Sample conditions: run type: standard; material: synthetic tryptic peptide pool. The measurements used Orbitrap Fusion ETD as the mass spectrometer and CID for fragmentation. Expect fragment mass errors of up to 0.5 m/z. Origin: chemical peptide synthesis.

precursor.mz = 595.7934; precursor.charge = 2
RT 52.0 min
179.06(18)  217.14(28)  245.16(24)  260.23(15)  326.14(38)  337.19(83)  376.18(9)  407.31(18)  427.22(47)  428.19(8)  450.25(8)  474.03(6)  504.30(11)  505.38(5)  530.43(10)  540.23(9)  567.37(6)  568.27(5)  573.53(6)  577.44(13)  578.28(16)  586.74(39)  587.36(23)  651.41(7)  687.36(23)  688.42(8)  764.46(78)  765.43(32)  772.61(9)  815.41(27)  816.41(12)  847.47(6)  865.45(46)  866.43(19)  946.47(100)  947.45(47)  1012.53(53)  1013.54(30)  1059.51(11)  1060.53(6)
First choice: MLMKFLTFC(cam)
Confidence in the match: high
Mods: carbamidomethylation on C9
Intensity explained: 78%
Bonds covered: 8 of 8
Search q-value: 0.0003
Measured neutral mass: 1189.572 Da
Cleavage: one end was not made by the enzyme
Order taken from the database: none
Assigned peaks: 946.47 (y7); 764.46 (b6); 1012.53 (b8); 427.22 (y3); 947.45 (y7 13C); 865.45 (b7); 586.74 (prec-H2O²⁺); 326.14 (y2); 765.43 (b6 13C); 1013.54 (b8 13C); 217.14 (a2); 815.41 (y6); 245.16 (b2); 687.36 (y5); 866.43 (b7 13C); 179.06 (y1); 816.41 (y6 13C); 1059.51 (y8); 504.30 (b4); 530.43 (y8²⁺); 540.23 (y4); 376.18 (b3); 428.19 (y3 13C); 688.42 (y5 13C); 651.41 (b5); 1060.53 (y8 13C); 847.47 (b7-H2O); 474.03 (y7²⁺)